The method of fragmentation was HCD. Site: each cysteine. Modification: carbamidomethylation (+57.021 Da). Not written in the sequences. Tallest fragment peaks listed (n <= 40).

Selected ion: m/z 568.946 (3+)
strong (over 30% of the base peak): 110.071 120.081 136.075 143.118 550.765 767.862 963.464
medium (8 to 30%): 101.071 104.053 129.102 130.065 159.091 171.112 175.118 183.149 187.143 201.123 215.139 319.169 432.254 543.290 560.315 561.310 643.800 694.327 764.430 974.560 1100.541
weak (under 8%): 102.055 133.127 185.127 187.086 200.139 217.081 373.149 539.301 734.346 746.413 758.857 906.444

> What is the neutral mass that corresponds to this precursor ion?
Neutral mass: 1703.816 Da; formula: (m/z − 1.00728) × 3.

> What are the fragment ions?
* 175.118 = y1
* 319.169 = y3
* 432.254 = y4
* 560.315 = y5
* 746.413 = y7
* 906.444 = y8
* 963.464 = y9
* 550.765 = y10 2+
* 643.800 = y11 2+
* 694.327 = y12 2+
* 767.862 = y13 2+
* 171.112 = b2
* 543.290 = y5-NH3
* 758.857 = y13-H2O 2+
* 143.118 = a2
* 201.123 = internal-LS
* 101.071 = immonium Q
* 110.071 = immonium H
* 120.081 = immonium F
* 159.091 = immonium W

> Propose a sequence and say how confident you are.
AVFTWHGCSVQLSGR (prob. 99%)

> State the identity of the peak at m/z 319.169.
The peak at m/z 319.169 is assigned to y3, which represents the last 3 residues (SGR), charge 1+.

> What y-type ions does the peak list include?
y1, y3, y4, y5, y7, y8, y9, y10, y11, y12 and y13.

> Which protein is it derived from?
Polyribonucleotide 5'-hydroxyl-kinase Clp1 (CLP1, Q92989), residues 64 to 78.

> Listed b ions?
b2.